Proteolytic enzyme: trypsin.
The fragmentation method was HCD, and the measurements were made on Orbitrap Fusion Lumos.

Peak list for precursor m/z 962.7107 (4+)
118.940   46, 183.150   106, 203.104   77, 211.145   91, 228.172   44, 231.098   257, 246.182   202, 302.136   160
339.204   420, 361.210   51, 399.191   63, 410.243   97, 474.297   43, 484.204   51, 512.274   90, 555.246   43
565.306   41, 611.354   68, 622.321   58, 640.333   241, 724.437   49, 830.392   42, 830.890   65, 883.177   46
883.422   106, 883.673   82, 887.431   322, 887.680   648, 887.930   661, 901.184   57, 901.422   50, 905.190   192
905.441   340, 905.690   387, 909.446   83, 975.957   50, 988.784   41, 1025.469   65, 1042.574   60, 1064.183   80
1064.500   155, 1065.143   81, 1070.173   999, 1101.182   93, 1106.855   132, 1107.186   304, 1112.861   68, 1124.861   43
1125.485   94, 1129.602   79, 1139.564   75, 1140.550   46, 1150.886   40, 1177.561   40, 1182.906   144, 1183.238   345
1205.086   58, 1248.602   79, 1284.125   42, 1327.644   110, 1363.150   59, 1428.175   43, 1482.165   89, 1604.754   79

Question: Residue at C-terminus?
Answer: Residue: lysine (K).

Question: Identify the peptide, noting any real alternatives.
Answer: TEAPIQPEEQASASMTARPYSTQDESGNFLHIDVK
ID confidence: 0.99
Competing matches: nothing close

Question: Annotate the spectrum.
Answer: 203.104 = a2, 228.172 = y2-H2O, 231.098 = b2, 246.182 = y2, 302.136 = b3, 339.204 = internal PIQ, 361.210 = y3, 399.191 = b4, 410.243 = internal APIQ, 474.297 = y4, 484.204 = internal QPEE, 512.274 = b5, 555.246 = internal PEEQA, 565.306 = y10(2+), 611.354 = y5, 622.321 = b6-H2O, 640.333 = b6, 724.437 = y6, 887.431 = y32(4+), 887.680 = y32(4+) M+1, 887.930 = y32(4+) M+2, 905.190 = y33(4+), 905.441 = y33(4+) M+1, 905.690 = y33(4+) M+2, 1042.574 = y9, 1070.173 = y29(3+), 1112.861 = y30(3+), 1129.602 = y10, 1139.564 = y20(2+), 1182.906 = y32(3+), 1183.238 = y32(3+) M+1, 1205.086 = y21(2+), 1248.602 = y22(2+), 1284.125 = y23(2+), 1327.644 = y24(2+), 1363.150 = y25(2+), 1604.754 = y29(2+)